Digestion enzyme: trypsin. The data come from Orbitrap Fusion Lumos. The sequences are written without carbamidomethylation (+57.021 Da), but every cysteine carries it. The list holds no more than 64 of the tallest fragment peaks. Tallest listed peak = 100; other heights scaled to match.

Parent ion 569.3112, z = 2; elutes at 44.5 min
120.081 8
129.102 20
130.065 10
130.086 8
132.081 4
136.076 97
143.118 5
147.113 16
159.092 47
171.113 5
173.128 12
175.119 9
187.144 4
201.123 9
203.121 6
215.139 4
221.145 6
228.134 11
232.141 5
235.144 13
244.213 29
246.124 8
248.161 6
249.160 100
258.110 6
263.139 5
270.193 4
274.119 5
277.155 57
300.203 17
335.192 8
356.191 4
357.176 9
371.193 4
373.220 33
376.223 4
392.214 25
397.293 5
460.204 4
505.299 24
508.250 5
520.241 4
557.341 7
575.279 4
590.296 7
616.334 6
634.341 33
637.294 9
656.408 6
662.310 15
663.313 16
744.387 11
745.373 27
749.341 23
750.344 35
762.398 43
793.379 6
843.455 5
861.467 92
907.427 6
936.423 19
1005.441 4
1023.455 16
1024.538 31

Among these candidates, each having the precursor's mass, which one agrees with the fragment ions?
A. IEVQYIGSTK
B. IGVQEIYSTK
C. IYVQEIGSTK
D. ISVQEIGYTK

(C)

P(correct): 99%
Fragment assignments:
y1-H2O: 129.10
y1-NH3: 130.09
immonium Y: 136.08
int IG-CO: 143.12
y1: 147.11
int IG: 171.11
int VQ: 228.13
int YV-CO: 235.14
y2: 248.16
a2: 249.16
int QE: 258.11
int YV: 263.14
b2: 277.16
y3: 335.19
int VQE: 357.18
int QEI: 371.19
b3: 376.22
y4: 392.21
y5: 505.30
int YVQE: 520.24
y6-H2O: 616.33
y6: 634.34
y7-H2O: 744.39
y7-NH3: 745.37
y7: 762.40
y8-H2O: 843.46
y8: 861.47
y9: 1024.54
Apparently also in the isolation window: LSWSSSDPTR/2 at m/z 568.27, with y1 175.12, b2 201.12, y3 373.22, y5 575.28, y6 662.31, y7 749.34